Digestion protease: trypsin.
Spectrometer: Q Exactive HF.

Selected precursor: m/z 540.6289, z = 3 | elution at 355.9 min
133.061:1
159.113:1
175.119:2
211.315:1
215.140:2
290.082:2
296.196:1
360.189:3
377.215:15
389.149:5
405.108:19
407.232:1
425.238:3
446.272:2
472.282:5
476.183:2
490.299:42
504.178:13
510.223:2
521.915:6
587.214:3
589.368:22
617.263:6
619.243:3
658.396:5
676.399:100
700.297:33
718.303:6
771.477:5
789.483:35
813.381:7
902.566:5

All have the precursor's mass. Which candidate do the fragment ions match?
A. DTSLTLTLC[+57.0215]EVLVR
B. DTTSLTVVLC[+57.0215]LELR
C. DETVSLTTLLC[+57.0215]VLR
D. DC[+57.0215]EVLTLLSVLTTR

D; DC[+57.0215]EVLTLLSVLTTR. Matched ions (b and y): 1 for A, 1 for B, 1 for C and 11 for D.

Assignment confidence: confident
Assignments: {"y1": 175.119, "LT internal": 215.140, "C[+57.0215]E internal": 290.082, "y3-NH3": 360.189, "y3": 377.215, "C[+57.0215]EV internal": 389.149, "b3": 405.108, "a4": 476.183, "y4": 490.299, "b4": 504.178, "y5": 589.368, "b5": 617.263, "y6-H2O": 658.396, "y6": 676.399, "b6-H2O": 700.297, "b6": 718.303, "y7-H2O": 771.477, "y7": 789.483, "b7-H2O": 813.381, "y8": 902.566}